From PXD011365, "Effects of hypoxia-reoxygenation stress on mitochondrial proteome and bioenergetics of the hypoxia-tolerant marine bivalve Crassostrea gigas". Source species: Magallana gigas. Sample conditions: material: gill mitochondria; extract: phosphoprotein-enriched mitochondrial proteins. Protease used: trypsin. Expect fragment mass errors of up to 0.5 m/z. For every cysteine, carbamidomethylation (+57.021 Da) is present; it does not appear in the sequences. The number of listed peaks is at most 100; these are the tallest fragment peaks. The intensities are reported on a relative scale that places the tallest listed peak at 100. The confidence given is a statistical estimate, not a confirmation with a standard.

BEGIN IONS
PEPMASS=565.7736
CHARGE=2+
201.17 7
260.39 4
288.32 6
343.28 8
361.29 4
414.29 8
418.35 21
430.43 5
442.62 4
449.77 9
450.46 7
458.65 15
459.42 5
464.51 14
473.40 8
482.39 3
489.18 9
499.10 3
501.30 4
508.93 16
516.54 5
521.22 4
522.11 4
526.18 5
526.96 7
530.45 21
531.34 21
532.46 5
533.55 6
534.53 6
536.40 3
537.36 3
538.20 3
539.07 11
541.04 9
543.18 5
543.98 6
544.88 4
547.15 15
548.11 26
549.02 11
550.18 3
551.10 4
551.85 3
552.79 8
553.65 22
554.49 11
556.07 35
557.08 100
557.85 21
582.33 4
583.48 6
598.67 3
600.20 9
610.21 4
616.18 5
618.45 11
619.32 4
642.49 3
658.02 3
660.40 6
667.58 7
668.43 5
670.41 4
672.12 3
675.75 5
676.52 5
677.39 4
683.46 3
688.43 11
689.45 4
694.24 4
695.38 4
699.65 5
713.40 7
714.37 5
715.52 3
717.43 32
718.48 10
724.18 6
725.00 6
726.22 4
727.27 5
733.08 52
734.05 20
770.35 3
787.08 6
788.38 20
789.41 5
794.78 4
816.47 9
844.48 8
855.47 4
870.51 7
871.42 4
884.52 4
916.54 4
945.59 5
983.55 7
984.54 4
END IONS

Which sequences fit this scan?
VDQAGELGADR, 99%

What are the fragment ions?
343.28 (b3), 361.29 (y3), 414.29 (b4), 418.35 (y4), 531.34 (y5), 532.46 (y5 M+1), 557.08 (precursor-H2O(2+)), 582.33 (b6-H2O), 600.20 (b6), 660.40 (y6), 713.40 (b7), 717.43 (y7), 718.48 (y7 M+1), 788.38 (y8), 789.41 (y8 M+1), 916.54 (y9)

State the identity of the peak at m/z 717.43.
The peak at m/z 717.43 is y7: the last 7 residues (GELGADR), charge 1+.

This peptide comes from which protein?
5-demethoxyubiquinone hydroxylase, mitochondrial (CGI_10008420, K1QQZ7), residues 33 to 43 (shared; other genes: 3).

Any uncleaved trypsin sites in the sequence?
None present.